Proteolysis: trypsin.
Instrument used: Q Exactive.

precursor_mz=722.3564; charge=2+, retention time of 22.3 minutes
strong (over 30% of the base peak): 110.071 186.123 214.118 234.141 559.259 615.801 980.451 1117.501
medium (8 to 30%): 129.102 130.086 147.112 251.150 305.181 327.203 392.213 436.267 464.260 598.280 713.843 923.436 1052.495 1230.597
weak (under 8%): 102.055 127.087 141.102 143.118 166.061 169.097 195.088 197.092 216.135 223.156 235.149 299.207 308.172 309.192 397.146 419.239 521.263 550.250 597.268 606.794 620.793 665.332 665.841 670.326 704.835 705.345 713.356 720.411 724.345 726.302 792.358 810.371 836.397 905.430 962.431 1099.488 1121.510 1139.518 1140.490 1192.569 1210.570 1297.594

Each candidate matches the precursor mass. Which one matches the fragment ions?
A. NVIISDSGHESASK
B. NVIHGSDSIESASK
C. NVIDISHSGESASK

Best fit: B
b and y ions matched: 16 for A, 21 for B and 16 for C.

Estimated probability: 0.99
Marked peaks: immonium E at 102.055 | immonium H at 110.071 | y1-H2O at 129.102 | y1-NH3 at 130.086 | y1 at 147.112 | a2 at 186.123 | internal-HG at 195.088 | b2-NH3 at 197.092 | b2 at 214.118 | y2-H2O at 216.135 | internal-IH-CO at 223.156 | y2 at 234.141 | internal-IH at 251.150 | a3 at 299.207 | y3 at 305.181 | internal-IHG at 308.172 | b3-H2O at 309.192 | b3 at 327.203 | y4 at 392.213 | internal-HGSD at 397.146 | a4 at 436.267 | b4 at 464.260 | y5 at 521.263 | y11-H2O++ at 550.250 | y11++ at 559.259 | b12-NH3++ at 597.268 | y12-H2O++ at 606.794 | y12++ at 615.801 | y13++ at 665.332 | p-H2O++ at 713.356 | p-NH3++ at 713.843 | b8-H2O at 792.358 | b8 at 810.371 | y8 at 836.397 | y9 at 923.436 | y10-H2O at 962.431 | y10 at 980.451 | b10 at 1052.495 | y11-H2O at 1099.488 | y11 at 1117.501 | b11-H2O at 1121.510 | b11 at 1139.518 | b12-H2O at 1192.569 | b12 at 1210.570 | y12 at 1230.597 | b13 at 1297.594